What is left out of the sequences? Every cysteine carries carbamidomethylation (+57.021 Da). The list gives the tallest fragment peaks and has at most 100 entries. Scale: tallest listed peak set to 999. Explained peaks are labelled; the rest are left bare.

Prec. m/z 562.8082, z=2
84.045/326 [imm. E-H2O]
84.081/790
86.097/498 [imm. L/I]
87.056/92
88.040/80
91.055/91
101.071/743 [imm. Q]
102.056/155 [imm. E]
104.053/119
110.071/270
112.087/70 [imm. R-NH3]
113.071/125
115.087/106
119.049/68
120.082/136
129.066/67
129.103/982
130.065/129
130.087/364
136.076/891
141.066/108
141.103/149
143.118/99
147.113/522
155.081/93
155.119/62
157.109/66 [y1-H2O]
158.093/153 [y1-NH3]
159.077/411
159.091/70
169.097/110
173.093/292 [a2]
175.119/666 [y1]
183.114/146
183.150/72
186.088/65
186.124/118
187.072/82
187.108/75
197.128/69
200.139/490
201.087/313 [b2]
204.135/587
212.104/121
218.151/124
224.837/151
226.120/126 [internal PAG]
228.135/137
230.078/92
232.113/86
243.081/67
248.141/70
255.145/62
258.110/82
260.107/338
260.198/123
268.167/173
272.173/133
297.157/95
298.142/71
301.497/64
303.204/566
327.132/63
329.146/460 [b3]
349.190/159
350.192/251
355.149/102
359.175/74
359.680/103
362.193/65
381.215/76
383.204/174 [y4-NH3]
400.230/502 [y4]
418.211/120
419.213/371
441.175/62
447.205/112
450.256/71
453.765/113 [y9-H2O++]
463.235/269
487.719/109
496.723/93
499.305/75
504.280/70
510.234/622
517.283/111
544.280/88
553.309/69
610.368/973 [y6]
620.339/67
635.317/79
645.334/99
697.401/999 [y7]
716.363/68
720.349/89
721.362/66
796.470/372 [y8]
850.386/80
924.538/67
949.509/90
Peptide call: AEQVSPIPAGR
Probability correct: 99%
Mods: none
Chemical formula: C48H81N15O16
Calculated mass: 1123.5986 Da
Precursor error: +2.9 ppm
Explained intensity: 33%
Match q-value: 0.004
Neutral mass: 1123.602 Da

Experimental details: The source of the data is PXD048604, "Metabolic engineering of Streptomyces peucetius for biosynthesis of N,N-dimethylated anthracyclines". Sample source (organism): Streptomyces peucetius subsp. caesius. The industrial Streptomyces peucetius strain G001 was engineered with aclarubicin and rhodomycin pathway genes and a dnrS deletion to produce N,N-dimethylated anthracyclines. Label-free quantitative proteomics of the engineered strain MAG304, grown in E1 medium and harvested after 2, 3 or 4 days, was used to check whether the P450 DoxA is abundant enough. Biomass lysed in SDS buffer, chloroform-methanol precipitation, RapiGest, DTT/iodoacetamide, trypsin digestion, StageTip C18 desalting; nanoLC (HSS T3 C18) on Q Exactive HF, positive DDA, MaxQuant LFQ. Protein cleavage by trypsin. Acquisition: HCD on Q Exactive HF.